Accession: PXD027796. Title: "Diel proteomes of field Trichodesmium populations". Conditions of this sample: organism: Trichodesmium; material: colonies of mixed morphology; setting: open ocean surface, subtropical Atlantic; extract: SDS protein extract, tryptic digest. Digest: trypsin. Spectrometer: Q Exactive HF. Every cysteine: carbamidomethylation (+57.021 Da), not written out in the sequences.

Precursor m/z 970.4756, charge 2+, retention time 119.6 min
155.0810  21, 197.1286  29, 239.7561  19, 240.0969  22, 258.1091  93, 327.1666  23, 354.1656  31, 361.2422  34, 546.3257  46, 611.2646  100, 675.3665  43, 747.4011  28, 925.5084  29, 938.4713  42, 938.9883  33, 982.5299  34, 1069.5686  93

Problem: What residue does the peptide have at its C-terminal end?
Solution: K, that is, lysine.

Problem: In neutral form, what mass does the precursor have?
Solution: The expression (m/z − 1.00728) × 2 evaluates to 1938.937 Da.

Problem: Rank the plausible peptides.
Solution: [Gln->pyro-Glu]-QLEQEM[Oxidation]LSGHIEGQTLK [98%]

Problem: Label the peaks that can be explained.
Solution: {"197.1286": "a2", "240.0969": "internal EQ-H2O", "258.1091": "internal EQ", "354.1656": "b3", "361.2422": "y3", "546.3257": "y5", "611.2646": "b5", "675.3665": "y6", "925.5084": "y8", "938.4713": "precursor-CH4SO(2+)", "982.5299": "y9", "1069.5686": "y10"}

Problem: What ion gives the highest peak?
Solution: m/z 611.2646 is due to b5, that is, the first 5 residues (QLEQE), charge 1+.

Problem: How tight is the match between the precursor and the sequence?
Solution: Theoretical m/z 970.4751; mass error +0.5 ppm.

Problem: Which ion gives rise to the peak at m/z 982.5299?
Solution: The ion observed at m/z 982.5299 is y9. It represents the last 9 residues (GHIEGQTLK), charge 1+.